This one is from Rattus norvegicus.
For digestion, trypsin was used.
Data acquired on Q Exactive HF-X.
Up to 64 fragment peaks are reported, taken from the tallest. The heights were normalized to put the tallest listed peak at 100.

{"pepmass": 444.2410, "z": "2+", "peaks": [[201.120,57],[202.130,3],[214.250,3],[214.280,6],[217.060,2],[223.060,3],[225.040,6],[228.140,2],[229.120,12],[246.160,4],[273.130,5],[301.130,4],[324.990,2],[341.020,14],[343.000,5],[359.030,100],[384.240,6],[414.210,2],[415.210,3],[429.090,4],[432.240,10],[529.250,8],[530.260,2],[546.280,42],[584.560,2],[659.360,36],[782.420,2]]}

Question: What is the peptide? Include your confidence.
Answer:
1. DLINWAR (prob. 0.95)

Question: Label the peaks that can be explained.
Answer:
- 201.12: a2
- 229.12: b2
- 246.16: y2
- 301.13: internal-NW
- 415.21: y3-17
- 432.24: y3
- 529.25: y4-17
- 546.28: y4
- 659.36: y5